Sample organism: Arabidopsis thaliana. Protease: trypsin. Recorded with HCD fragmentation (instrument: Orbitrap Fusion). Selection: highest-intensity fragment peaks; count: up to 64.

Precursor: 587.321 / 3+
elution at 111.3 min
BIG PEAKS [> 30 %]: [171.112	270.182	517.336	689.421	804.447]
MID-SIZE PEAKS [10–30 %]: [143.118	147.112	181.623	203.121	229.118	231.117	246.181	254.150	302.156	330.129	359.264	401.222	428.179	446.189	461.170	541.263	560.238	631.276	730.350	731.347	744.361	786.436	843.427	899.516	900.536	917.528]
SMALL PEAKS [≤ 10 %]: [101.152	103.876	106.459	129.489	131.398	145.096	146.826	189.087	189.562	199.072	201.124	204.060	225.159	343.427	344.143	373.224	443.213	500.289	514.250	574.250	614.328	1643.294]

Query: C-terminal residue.
K (lysine).

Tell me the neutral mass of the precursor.
It comes to 1758.941 Da, via (m/z − 1.00728) × 3.

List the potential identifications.
1) VAVMVDDIIDTAGTIVK [very strong]

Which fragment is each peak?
{"y1 +K": 147.11, "y2 +V": 246.18, "y3 +I": 359.26, "y5 +GT": 517.34, "y7 +TA": 689.42, "y8 +D": 804.45, "y9 +I": 917.53, "b2 +VA": 171.11, "b3 +V": 270.18, "b4 +M": 401.22, "b5 +V": 500.29, "b7 +DD": 730.35, "b8 +I": 843.43, "y8-H2O": 786.44, "y9-H2O": 899.52, "a2": 143.12, "a4": 373.22, "int(DI-CO)": 201.12, "int(VM-CO)": 203.12, "int(DI)": 229.12, "int(VM)": 231.12, "int(AVM)": 302.16, "int(VDD)": 330.13, "int(DDI)": 344.14, "int(VDDI)": 443.21, "int(MVDD)": 461.17}

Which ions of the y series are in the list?
y1, y2, y3, y5, y7, y8 and y9.

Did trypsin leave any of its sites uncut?
No missed sites.

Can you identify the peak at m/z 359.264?
The ion observed at m/z 359.264 is y3. It represents the last 3 residues (IVK), charge 1+.

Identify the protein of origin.
Ribose-phosphate pyrophosphokinase 2, chloroplastic (PRS2, Q42583), residues 302 to 318 (shared; other genes: 1).